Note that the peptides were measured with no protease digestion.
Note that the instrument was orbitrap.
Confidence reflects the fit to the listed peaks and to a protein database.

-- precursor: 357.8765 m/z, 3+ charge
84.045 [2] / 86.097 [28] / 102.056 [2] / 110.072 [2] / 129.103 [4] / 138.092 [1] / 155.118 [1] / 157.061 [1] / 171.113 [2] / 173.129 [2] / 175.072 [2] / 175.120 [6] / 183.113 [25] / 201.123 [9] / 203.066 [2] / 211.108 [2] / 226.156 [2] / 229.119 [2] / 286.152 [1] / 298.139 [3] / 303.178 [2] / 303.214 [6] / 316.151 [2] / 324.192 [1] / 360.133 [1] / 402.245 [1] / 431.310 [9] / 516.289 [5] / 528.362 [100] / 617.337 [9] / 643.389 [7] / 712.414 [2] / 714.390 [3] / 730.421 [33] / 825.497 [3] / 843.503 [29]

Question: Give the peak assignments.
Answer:
ion	m/z
y_1 +R	175.120
y_2 +K	303.214
y_3 +K	431.310
y_4 +P	528.362
y_5 +D	643.389
y_6 +S	730.421
y_7 +L	843.503
b_2 +EV	229.119
y_6-H2O	712.414
y_7-H2O	825.497
b_2-H2O	211.108
b_3-H2O	324.192
a_1	102.056
a_2	201.123
SD-CO internal	175.072
SD internal	203.066
PK internal	226.156
LSD-H2O internal	298.139
LSD internal	316.151
immonium E-H2O	84.045
immonium L/I	86.097

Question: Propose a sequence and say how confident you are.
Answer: EVLSDPKKR [very strong]

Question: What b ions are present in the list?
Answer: b2.

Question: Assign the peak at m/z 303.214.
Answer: The ion observed at m/z 303.214 is y_2. It represents the last 2 residues (KR), charge 1+.

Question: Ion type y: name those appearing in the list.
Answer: y1, y2, y3, y4, y5, y6 and y7.

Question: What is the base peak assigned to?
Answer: m/z 528.362 is assigned as y_4, that is, the last 4 residues (PKKR), charge 1+.